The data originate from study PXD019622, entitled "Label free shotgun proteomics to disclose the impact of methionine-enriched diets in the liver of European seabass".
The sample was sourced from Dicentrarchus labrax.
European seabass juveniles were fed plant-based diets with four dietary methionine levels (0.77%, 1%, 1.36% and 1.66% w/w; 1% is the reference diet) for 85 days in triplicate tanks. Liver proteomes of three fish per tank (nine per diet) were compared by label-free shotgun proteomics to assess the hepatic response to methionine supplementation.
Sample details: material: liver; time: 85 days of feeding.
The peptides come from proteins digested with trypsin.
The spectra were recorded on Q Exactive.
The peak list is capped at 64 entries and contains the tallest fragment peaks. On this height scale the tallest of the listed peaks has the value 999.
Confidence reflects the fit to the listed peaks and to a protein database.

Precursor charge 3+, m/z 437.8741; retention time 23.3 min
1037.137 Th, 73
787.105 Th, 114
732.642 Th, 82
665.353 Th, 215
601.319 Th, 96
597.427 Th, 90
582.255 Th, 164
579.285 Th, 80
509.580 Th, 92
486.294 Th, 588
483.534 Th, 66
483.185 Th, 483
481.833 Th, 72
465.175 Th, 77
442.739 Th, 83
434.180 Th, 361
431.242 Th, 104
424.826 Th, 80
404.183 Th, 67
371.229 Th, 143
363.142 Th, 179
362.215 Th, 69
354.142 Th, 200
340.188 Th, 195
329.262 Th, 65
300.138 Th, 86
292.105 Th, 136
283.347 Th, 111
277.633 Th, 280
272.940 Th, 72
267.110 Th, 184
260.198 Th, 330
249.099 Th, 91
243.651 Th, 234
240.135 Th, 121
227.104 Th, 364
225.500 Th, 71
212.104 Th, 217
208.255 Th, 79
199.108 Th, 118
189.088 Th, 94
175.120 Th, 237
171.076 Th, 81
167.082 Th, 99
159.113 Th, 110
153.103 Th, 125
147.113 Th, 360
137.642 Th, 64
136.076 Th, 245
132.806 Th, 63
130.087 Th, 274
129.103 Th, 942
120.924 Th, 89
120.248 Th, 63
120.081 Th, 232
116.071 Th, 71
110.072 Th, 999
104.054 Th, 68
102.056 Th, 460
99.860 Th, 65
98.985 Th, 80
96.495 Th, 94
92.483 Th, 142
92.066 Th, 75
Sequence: SEHEVEDPELK, 99%
Elemental formula: C55H86N14O23
Calculated monoisotopic mass: 1310.5990 Da
Explained intensity: 49%
Measured neutral mass: 1310.600 Da
Ions assigned:
imm H	110.07
y1-H2O+	129.10
y4+	486.29
b4+	483.19
imm E	102.06
y1+	147.11
y2+	260.20
y1-NH3+	130.09
y4++	243.65
b3+	354.14
internal PEL	340.19
b5+	582.26
y3-H2O+	371.23
y5+	601.32
a2+	189.09
b4-H2O+	465.18